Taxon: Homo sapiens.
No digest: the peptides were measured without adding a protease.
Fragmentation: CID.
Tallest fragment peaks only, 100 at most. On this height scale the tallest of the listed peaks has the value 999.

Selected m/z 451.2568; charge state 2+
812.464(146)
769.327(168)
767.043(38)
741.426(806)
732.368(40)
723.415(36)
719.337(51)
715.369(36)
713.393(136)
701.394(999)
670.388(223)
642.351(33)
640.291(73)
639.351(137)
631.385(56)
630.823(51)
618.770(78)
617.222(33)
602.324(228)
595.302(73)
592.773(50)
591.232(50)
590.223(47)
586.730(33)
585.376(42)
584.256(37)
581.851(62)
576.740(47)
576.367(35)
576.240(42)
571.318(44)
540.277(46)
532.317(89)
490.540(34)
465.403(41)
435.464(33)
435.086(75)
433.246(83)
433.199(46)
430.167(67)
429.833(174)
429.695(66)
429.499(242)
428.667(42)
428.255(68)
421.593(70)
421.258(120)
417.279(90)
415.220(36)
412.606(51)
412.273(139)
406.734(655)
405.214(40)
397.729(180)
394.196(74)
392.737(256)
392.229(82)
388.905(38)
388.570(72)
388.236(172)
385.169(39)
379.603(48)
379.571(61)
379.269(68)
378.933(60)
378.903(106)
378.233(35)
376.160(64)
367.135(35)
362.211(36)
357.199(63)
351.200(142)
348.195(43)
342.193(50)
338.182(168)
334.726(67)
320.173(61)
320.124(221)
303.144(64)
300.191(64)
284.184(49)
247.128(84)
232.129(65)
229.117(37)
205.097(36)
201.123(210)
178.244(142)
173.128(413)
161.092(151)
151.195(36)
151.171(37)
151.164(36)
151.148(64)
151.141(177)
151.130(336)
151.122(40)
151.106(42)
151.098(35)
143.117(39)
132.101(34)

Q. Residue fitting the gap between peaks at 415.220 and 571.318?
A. Gap of 156.098 observed, consistent with residue mass 156.101 for arginine (R).

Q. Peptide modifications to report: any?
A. No, there is none to report.

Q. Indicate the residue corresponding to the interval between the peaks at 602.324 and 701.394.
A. Gap: 99.070 | Match: valine (V) | Residue mass: 99.068

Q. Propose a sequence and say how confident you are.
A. SLVDRVAAA
Estimated probability: 99%
Next best: none in contention

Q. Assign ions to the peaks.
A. y2 (161.092); a2 (173.128); b2 (201.123); y3 (232.129); b3 (300.191); y7-H2O++ (342.193); y7++ (351.200); b7-H2O++ (362.211); b8-H2O++ (397.729); b8++ (406.734); b4 (415.220); b5 (571.318); y6 (602.324); b6 (670.388); y7 (701.394); b7-H2O (723.415); b7 (741.426); b8 (812.464)